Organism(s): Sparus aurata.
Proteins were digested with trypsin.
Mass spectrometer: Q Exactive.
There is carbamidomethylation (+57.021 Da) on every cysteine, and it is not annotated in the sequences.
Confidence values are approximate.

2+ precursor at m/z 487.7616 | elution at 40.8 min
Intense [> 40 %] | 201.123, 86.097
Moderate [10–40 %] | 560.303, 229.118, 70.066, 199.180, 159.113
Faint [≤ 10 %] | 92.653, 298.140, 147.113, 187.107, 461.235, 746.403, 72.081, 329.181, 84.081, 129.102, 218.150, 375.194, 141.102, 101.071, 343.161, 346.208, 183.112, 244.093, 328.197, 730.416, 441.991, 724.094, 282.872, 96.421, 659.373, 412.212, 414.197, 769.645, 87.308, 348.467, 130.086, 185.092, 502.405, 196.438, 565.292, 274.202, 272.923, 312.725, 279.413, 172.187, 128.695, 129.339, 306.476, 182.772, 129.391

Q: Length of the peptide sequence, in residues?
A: Residues: 9.

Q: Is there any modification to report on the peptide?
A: The answer is no.

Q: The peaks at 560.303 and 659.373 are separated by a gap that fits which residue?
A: The observed gap, 99.070, agrees with the residue mass of valine (V), 99.068.

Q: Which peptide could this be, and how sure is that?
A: DLSVVDQAK - high

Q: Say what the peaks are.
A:
72.08  imm. V
84.08  imm. K-NH3
86.10  imm. L/I
101.07  imm. Q
129.10  y1-H2O
130.09  y1-NH3
147.11  y1
159.11  int SV-CO
187.11  int SV
201.12  a2
218.15  y2
229.12  b2
244.09  int DQ
298.14  b3-H2O
328.20  y3-H2O
329.18  y3-NH3
343.16  int VDQ
346.21  y3
414.20  int VDQA
461.24  y4
560.30  y5
659.37  y6
746.40  y7

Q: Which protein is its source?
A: phosphopyruvate hydratase (ENO1, A0A671TM03), residues 109 to 117.

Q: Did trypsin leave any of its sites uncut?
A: None were missed.

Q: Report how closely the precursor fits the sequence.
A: Calculation gives m/z 487.7613, hence an error of +0.6 ppm.